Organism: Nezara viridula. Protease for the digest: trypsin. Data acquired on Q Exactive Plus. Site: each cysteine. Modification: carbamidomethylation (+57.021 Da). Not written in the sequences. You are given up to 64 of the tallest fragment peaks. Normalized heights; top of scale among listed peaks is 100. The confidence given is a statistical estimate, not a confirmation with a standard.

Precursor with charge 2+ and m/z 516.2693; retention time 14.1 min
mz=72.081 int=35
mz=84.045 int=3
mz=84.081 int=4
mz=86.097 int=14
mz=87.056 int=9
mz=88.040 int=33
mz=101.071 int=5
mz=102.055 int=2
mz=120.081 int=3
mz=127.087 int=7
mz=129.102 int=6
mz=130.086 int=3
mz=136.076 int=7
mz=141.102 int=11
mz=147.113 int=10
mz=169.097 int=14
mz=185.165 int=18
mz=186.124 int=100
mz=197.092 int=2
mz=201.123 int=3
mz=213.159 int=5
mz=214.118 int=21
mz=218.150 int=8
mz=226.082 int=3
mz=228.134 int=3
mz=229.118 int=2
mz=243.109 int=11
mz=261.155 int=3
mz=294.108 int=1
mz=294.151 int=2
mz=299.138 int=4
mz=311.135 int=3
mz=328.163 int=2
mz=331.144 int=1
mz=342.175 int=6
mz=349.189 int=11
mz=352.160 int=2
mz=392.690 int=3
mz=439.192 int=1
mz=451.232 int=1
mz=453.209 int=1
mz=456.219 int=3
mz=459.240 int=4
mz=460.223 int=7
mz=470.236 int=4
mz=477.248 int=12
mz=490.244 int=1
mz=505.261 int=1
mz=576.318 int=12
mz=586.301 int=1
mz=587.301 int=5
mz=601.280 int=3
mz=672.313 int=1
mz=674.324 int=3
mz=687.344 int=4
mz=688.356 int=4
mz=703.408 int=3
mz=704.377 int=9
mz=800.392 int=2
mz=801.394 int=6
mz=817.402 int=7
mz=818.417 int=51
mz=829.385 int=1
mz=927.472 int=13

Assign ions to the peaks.
147.113 = y1+, 218.150 = y2+, 349.189 = y3+, 477.248 = y4+, 576.318 = y5+, 704.377 = y6+, 818.417 = y7+, 214.118 = b2+, 328.163 = b3+, 456.219 = b4+, 129.102 = y1-H2O+, 130.086 = y1-NH3+, 201.123 = y2-NH3+, 459.240 = y4-H2O+, 460.223 = y4-NH3+, 687.344 = y6-NH3+, 801.394 = y7-NH3+, 197.092 = b2-NH3+, 311.135 = b3-NH3+, 439.192 = b4-NH3+, 87.056 = a1+, 186.124 = a2+, 228.134 = internal-QV, 243.109 = internal-NQ, 331.144 = internal-QMA, 342.175 = internal-VNQ, 470.236 = internal-NQVQ, 72.081 = Imm-V, 84.045 = Imm-Q-NH3, 84.081 = Imm-K-NH3, 101.071 = Imm-Q

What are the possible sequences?
NVNQVQMAK (confidence 0.99)

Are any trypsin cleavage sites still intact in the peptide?
No.

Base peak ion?
At m/z 186.124 the ion is a2+, which denotes the first 2 residues (NV), charge 1+, minus CO.

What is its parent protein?
Signal recognition particle 54 kDa protein (NEZAVI_LOCUS11415, A0A9P0HIP5), residues 449 to 457.

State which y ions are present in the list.
y1, y2, y3, y4, y5, y6 and y7.